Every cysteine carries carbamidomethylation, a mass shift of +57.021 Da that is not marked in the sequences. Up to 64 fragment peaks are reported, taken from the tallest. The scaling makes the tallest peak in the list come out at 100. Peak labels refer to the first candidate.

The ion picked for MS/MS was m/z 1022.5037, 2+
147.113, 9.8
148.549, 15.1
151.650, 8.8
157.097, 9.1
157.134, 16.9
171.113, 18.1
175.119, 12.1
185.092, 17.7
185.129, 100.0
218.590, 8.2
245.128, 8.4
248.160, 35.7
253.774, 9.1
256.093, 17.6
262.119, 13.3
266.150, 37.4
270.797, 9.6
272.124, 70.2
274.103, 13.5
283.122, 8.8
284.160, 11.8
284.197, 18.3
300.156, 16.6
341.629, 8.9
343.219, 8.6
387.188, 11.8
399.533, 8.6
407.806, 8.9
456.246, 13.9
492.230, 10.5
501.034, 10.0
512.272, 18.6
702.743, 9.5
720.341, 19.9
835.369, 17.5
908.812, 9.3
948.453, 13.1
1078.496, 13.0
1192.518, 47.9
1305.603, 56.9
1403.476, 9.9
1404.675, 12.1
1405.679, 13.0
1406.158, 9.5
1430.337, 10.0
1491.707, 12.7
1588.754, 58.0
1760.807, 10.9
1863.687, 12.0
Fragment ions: 185.129: b(2) | 272.124: internal VGD | 1588.754: y(14) | 1305.603: y(11) | 1192.518: y(10) | 266.150: internal PSV-18 | 248.160: y(2) | 720.341: y(6) | 512.272: internal PSVLD | 284.197: b(3) | 171.113: internal AV | 185.092: internal PS | 835.369: y(7) | 157.134: a(2) | 456.246: b(5) | 948.453: y(8) | 1405.679: y(12)+i | 1491.707: y(13) | 1404.675: y(12) | 284.160: internal PSV | 1760.807: y(16) | 492.230: y(4) | 147.113: y(1) | 157.097: internal VG
Top candidate: LAVGDPSVLDELDLDEDTK
P(correct): 99%
Other possibilities: n/a
PTMs: none | Chemical formula: C87H142N20O36 | Monoisotopic mass: 2042.9896 Da | Precursor mass error: +1.6 ppm | Matched intensity: 71% | Backbone bonds with an ion: 13 of 18 | Order not fixed by the main ion series: L1-A2, G4-D5, D10-E11, L14-D15, E16-D17

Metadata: enzyme=trypsin. Measured on Q Exactive.